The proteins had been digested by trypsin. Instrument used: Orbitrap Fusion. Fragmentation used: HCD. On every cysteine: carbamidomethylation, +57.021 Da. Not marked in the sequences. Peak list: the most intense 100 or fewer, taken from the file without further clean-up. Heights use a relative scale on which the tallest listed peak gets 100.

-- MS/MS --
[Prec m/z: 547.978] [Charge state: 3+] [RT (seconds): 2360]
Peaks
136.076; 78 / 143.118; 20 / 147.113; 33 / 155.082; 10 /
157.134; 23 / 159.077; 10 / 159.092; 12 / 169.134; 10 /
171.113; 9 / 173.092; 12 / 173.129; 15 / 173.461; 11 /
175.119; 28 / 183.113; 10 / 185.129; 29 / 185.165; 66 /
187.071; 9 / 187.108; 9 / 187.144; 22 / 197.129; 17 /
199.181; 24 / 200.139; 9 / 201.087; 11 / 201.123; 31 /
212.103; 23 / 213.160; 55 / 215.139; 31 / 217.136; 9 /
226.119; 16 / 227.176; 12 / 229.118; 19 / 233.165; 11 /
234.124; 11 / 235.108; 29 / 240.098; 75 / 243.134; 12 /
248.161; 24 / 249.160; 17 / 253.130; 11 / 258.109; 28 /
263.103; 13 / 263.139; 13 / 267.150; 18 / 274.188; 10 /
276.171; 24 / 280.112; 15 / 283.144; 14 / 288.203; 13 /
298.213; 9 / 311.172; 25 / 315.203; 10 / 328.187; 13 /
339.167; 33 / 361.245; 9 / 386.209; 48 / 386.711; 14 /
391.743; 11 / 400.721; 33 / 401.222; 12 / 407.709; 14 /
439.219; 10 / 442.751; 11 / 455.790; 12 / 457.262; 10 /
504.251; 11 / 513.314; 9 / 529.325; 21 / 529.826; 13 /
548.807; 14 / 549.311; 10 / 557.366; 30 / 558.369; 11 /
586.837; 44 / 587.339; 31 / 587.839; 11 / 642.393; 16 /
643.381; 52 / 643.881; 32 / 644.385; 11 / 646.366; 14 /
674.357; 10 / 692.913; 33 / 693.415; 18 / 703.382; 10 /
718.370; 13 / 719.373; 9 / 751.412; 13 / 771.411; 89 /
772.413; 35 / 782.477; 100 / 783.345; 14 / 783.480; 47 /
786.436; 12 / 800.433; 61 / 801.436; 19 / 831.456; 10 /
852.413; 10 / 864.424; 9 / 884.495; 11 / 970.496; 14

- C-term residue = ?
  K, lysine.

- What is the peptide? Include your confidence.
  EQVIDFKPQPVITK
Probability: 99%
Other contenders: none in contention

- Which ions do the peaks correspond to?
  y1 at 147.11; y2 at 248.16; y3 at 361.25; y5 at 557.37; y7 at 782.48; y7++ at 391.74; y8++ at 455.79; y9++ at 529.33; y10++ at 586.84; y11++ at 643.38; y12++ at 692.91; b2 at 258.11; b2-H2O at 240.10; b3-H2O at 339.17; int. VID at 328.19; y9++ M+1 at 529.83; y5 M+1 at 558.37; y10++ M+1 at 587.34; y10++ M+2 at 587.84; y11++ M+1 at 643.88; y11++ M+2 at 644.39; y12++ M+1 at 693.42; y7 M+1 at 783.48

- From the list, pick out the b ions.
  b2.

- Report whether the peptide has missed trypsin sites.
  No, none.

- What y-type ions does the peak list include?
  y1, y2, y3, y5, y7, y8, y9, y10, y11 and y12.